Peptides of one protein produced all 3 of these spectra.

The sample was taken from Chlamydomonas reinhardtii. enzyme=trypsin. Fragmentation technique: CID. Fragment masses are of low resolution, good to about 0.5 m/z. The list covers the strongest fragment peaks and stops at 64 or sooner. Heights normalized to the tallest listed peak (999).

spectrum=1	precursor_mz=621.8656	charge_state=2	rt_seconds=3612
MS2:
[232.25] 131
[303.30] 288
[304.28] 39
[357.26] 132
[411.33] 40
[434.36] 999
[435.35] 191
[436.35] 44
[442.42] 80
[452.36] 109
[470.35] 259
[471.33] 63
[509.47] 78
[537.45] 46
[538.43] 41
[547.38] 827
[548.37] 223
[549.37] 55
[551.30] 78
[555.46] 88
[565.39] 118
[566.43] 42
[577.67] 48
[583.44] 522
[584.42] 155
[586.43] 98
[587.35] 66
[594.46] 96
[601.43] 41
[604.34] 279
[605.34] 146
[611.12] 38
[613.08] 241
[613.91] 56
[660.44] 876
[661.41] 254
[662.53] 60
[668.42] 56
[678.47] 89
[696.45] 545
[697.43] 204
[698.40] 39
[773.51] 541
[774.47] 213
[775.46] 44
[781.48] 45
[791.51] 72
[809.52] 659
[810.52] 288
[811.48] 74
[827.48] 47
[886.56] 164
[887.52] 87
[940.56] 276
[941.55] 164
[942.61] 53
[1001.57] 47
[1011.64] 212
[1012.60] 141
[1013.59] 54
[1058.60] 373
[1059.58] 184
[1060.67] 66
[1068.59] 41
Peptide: ALGDLLLLMAGR
Posterior probability: 0.99
Labelled peaks:
ion	m/z
y2	232.25
y3	303.30
b4	357.26
y4	434.36
y4 isotope	435.35
a5	442.42
b5-H2O	452.36
b5	470.35
b5 isotope	471.33
y5	547.38
y5 isotope	548.37
b6-H2O	565.39
b6-H2O isotope	566.43
b6	583.44
b6 isotope	584.42
y11++	586.43
precursor-H2O++	613.08
y6	660.44
y6 isotope	661.41
b7-H2O	678.47
b7	696.45
b7 isotope	697.43
y7	773.51
y7 isotope	774.47
b8-H2O	791.51
b8	809.52
b8 isotope	810.52
y8	886.56
y8 isotope	887.52
b9	940.56
b9 isotope	941.55
y9	1001.57
b10	1011.64
b10 isotope	1012.60
y10	1058.60
y10 isotope	1059.58
b11	1068.59

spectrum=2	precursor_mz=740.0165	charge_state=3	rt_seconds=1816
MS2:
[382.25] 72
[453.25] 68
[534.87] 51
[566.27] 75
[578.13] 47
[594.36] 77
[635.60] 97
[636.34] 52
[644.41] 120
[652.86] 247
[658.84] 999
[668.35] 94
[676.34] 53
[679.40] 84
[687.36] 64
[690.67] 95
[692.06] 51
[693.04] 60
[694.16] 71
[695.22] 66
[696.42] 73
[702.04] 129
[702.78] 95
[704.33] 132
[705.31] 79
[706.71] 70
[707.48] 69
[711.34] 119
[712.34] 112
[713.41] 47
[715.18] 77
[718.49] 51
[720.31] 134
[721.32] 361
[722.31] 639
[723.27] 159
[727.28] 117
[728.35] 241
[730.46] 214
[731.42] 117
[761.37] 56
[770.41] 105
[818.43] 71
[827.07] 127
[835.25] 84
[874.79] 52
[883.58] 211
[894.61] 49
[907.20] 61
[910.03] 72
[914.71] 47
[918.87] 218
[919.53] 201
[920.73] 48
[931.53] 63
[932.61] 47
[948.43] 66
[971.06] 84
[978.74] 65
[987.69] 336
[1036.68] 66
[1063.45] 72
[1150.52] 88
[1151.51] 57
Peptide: LMHALIHDHSDLDNAEQMK
Posterior probability: 0.99
Labelled peaks:
ion	m/z
b3	382.25
b4	453.25
b9++	534.87
b5	566.27
y11++	644.41
y17+++	658.84
b6	679.40
y12++	702.04
y6	720.31
y13++	770.41
y14++	827.07
y7	835.25
y15++	883.58
y16++	918.87
b8	931.53
b8 isotope	932.61
y8	948.43
b17++	971.06
y17++	987.69
b18++	1036.68
y9	1063.45
y10	1150.52
y10 isotope	1151.51

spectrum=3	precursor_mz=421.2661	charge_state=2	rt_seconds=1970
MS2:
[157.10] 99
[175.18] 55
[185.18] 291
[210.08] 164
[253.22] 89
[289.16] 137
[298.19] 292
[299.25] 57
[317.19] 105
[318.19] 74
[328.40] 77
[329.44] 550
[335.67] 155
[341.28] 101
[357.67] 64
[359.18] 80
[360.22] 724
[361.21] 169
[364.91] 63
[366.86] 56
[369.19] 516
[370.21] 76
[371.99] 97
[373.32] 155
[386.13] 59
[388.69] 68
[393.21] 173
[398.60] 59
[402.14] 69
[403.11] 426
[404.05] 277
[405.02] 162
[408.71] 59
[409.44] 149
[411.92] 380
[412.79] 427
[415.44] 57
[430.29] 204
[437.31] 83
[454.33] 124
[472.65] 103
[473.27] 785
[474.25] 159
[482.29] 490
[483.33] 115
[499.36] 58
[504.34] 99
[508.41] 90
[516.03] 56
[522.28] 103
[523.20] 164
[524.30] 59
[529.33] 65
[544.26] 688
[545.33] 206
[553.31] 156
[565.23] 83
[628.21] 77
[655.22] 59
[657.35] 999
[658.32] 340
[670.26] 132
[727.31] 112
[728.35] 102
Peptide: LALALANR
Posterior probability: 0.99
Labelled peaks:
ion	m/z
a2 or y1-H2O	157.10
y1	175.18
b2	185.18
y2	289.16
b3	298.19
y6++	329.44
y3	360.22
y3 isotope	361.21
y7++	364.91
b4	369.19
b4 isotope	370.21
precursor-H2O++	411.92
a5	454.33
y4	473.27
y4 isotope	474.25
b5	482.29
b5 isotope	483.33
y5	544.26
y5 isotope	545.33
b6	553.31
y6	657.35
y6 isotope	658.32
y7	728.35

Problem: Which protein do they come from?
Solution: Proteasome activator Blm10 mid region domain-containing protein (CHLRE_14g628702v5, A0A2K3CYI3).